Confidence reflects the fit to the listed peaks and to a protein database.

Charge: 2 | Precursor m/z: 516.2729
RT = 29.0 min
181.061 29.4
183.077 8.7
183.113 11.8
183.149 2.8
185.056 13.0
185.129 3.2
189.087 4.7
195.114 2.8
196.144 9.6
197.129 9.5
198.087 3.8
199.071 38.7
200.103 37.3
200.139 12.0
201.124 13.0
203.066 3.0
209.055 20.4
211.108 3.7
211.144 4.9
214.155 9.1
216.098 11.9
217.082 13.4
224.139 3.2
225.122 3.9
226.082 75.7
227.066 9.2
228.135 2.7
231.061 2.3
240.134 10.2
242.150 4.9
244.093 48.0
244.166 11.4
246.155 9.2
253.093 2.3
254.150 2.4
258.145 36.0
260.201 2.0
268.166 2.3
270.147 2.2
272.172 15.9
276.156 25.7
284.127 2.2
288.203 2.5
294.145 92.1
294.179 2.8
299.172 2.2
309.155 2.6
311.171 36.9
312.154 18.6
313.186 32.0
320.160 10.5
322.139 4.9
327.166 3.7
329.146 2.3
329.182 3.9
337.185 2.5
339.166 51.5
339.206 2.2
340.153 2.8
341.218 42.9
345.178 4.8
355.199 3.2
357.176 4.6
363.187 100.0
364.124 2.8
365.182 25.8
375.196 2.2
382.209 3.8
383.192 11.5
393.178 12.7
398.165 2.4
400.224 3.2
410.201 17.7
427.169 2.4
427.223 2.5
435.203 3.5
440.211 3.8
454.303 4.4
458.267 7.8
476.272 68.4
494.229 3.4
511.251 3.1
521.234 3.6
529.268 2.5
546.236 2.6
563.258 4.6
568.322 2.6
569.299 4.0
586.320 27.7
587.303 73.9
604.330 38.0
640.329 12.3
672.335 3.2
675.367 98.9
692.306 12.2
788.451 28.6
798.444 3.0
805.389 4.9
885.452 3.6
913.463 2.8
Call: ENLAQLSEK
Confidence in the match: 99%
PTMs: none; Molecular formula: C43H74N12O17; Explained intensity: 62%; Cleavages seen: 6 of 8; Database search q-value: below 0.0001; Measured neutral mass: 1030.531 Da; Order not fixed by the main ion series: E1-N2, E8-K9
Peak annotations: 363.187 y3, 675.367 y6, 226.082 b2-H2O, 587.303 y5-NH3, 476.272 y4, 339.166 b3-H2O, 244.093 b2, 199.071 internal SE-H2O, 604.330 y5, 200.103 internal AQ, 258.145 y2-H2O, 313.186 internal LAQ, 788.451 y7, 586.320 y5-H2O, 276.156 y2, 410.201 b4-H2O, 217.082 internal SE, 201.124 internal LS, 200.139 internal NL-CO, 216.098 a2, 183.113 internal LS-H2O, 227.066 b2-NH3, 214.155 internal QL-CO, 242.150 internal QL, 345.178 y3-H2O, 189.087 internal SE-CO, 357.176 b3, 329.182 a3, 185.129 internal LA, 340.153 b3-NH3, 228.135 internal NL, 299.172 internal NLA

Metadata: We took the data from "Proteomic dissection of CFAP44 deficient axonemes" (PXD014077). This one is from Leishmania mexicana MHOM/GT/2001/U1103. The sample: strain: MHOM/GT/2001/U1103 Cas9 T7; material: flagellar skeletons (axonemes) of promastigotes; genotype: parental (Cas9 T7); extract: detergent- and salt-insoluble flagellar skeleton fraction. Protease for the digest: trypsin. These are HCD spectra acquired on Q Exactive.